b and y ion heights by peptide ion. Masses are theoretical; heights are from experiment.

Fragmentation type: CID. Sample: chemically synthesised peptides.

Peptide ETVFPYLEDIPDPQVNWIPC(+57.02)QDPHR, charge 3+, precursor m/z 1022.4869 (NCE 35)
312.178 ... 2 [y2]
330.166 ... 2 [b3]
409.231 ... 7 [y3]
455.203 ... 14 [y7^2+]
477.234 ... 3 [b4]
511.745 ... 2 [y8^2+]
524.258 ... 1 [y4]
652.316 ... 1 [y5]
661.807 ... 2 [y10^2+]
711.341 ... 1 [y11^2+]
812.347 ... 2 [y6]
823.896 ... 22 [y13^2+]
850.435 ... 3 [b7]
881.410 ... 2 [y14^2+]
909.400 ... 42 [y7]
929.936 ... 44 [y15^2+]
979.477 ... 4 [b8]
986.478 ... 11 [y16^2+]
1043.992 ... 7 [y17^2+]
1094.504 ... 3 [b9]
1108.513 ... 16 [y18^2+]
1165.055 ... 12 [y19^2+]
1207.588 ... 8 [b10]
1208.563 ... 7 [y9]
1246.587 ... 5 [y20^2+]
1295.113 ... 100 [y21^2+]
1322.606 ... 2 [y10]
1368.647 ... 17 [y22^2+]
1418.182 ... 5 [y23^2+]
1419.668 ... 6 [b12]
1421.674 ... 1 [y11]
1646.786 ... 5 [y13]
1858.865 ... 1 [y15]

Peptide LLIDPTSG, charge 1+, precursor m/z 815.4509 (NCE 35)
264.119 ... 2 [y3]
361.172 ... 100 [y4]
455.286 ... 18 [b4]
476.199 ... 55 [y5]
552.339 ... 7 [b5]
589.283 ... 24 [y6]
653.387 ... 29 [b6]
702.367 ... 45 [y7]
740.419 ... 79 [b7]

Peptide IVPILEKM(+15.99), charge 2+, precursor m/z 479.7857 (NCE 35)
213.160 ... 13 [b2]
373.709 ... 100 [y6^2+]
423.191 ... 2 [y3]
536.275 ... 2 [y4]
746.412 ... 42 [y6]
793.518 ... 2 [b7]

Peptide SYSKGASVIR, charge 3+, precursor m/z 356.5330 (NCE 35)
237.655 ... 2 [y4^2+]
251.103 ... 11 [b2]
288.203 ... 9 [y2]
365.732 ... 1 [y7^2+]
387.271 ... 3 [y3]
409.248 ... 100 [y8^2+]
474.303 ... 3 [y4]
490.780 ... 8 [y9^2+]
594.288 ... 1 [b6]
602.362 ... 5 [y6]

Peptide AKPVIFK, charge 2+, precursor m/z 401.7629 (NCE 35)
200.139 ... 25 [b2]
294.181 ... 1 [y2]
302.197 ... 3 [y5^2+]
366.244 ... 1 [y6^2+]
603.386 ... 100 [y5]
656.413 ... 2 [b6]